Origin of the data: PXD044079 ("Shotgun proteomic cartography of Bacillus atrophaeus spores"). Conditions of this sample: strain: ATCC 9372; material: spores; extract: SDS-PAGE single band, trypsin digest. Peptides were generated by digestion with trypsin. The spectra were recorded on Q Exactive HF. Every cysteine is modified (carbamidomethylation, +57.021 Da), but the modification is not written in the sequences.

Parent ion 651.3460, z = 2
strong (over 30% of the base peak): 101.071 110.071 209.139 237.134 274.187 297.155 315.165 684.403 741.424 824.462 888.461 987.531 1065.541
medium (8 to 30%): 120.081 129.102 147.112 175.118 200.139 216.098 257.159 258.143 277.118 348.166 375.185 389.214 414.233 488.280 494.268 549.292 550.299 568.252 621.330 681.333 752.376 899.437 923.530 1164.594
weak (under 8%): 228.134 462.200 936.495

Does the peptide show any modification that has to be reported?
Yes. Modification(s): oxidation on M5.

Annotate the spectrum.
175.118: y1 +R, 274.187: y2 +V, 389.214: y3 +D, 488.280: y4 +V, 684.403: y6 +PV, 741.424: y7 +G, 888.461: y8 +M[+15.9949], 987.531: y9 +V, 494.268: y9 2+, 315.165: b3 +VSQ, 414.233: b4 +V, 257.159: y2-NH3, 824.462: y8-CH4SO, 923.530: y9-CH4SO, 549.292: y10-H2O 2+, 297.155: b3-H2O, 200.139: int. QV-CO, 216.098: int. SQ, 228.134: int. QV, 462.200: int. SQVM[+15.9949], 101.071: imm Q

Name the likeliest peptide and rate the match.
* VSQVM[+15.9949]GPVVDVR (confidence 99%)

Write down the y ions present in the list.
y1, y2, y3, y4, y6, y7, y8 and y9.

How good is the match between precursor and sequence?
The calculated value is m/z 651.3477, and the resulting error is -2.7 ppm.

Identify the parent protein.
ATP synthase subunit beta (atpD, A0ABM5M1Y4), residues 6 to 17.